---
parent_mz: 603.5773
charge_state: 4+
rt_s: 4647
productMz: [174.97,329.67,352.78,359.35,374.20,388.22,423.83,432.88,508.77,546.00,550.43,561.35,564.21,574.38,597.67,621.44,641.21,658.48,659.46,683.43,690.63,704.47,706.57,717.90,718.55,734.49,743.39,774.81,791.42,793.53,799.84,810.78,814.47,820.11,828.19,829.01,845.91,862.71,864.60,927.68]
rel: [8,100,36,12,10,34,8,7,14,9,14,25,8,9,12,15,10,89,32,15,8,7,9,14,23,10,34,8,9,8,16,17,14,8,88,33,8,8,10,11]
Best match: HNALNATAALAVAHELGVPSDAIR [firm, 99%]
Modifications: none
Chemical formula: C104H171N33O33
Monoisotopic mass: 2410.2717 Da
Explained intensity: 63%
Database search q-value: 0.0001
From protein: UDP-N-acetylmuramate--L-alanine ligase (murC, A9VWV4)
Position in protein: 286-309
Taxon: Methylorubrum extorquens
Observed mass: 2410.280 Da
Order not shown by the fragments: H1-N5, A11-V12, H14-E15, S20-D21, A22-R24
Peak annotations:
359.35  y3
561.35  y5
658.48  y6
329.67  y6 2+
814.47  y8
927.68  y9
597.67  y11 2+
717.90  y14 2+
774.81  y15 2+
845.91  y17 2+
564.21  y17 3+
550.43  b5
621.44  b6
793.53  b8
864.60  b9
432.88  b9 2+
574.38  b12 2+
799.84  b16 2+
828.19  b17 2+
704.47  b7-H2O
659.46  y6 13C

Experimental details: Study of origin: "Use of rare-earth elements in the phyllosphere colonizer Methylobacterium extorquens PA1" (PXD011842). Taxon: Methylorubrum extorquens PA1. The sample: strain: PA1; material: bacterial cells. Peptides were generated by digestion with trypsin. Instrument: Orbitrap Fusion; fragmentation: HCD. Fragment tolerance: 0.5 m/z.